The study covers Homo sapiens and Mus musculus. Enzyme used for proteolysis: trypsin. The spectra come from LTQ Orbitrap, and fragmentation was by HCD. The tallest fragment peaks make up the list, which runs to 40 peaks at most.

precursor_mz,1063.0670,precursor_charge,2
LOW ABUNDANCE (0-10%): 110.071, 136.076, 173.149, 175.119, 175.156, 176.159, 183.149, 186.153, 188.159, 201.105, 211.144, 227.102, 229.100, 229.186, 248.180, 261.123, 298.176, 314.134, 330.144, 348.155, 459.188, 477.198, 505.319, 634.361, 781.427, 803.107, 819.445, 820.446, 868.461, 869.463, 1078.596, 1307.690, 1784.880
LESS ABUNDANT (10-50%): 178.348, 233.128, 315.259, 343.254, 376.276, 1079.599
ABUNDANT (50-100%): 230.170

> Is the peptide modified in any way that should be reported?
Yes, the following: a TMT 6/10/11-plex tag on the N-terminus and a TMT 6/10/11-plex tag on K14.

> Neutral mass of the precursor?
By the relation M = (m/z − 1.00728) × 2, M is 2124.119 Da.

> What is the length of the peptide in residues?
Residues: 14.

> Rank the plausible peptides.
1. (tmt)-IPYSEPMPLSFEEK(tmt) - confident

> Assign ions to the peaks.
Y immonium at 136.076 | whole tag at 230.170 | internal-PLS at 298.176 | internal-SEP at 314.134 | a1 at 315.259 | internal-PYS-H2O at 330.144 | b1 at 343.254 | internal-PYS at 348.155 | y1 at 376.276 | internal-PYSE at 477.198 | y2 at 505.319 | y3 at 634.361 | y4 at 781.427 | b5 at 819.445 | b5 13C at 820.446 | y5 at 868.461 | y5 13C at 869.463 | y7 at 1078.596

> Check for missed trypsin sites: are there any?
There are none.

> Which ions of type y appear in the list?
y1, y2, y3, y4, y5 and y7.

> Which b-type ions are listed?
b1 and b5.

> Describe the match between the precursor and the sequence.
A theoretical m/z of 1063.0682 puts the error at -1.1 ppm.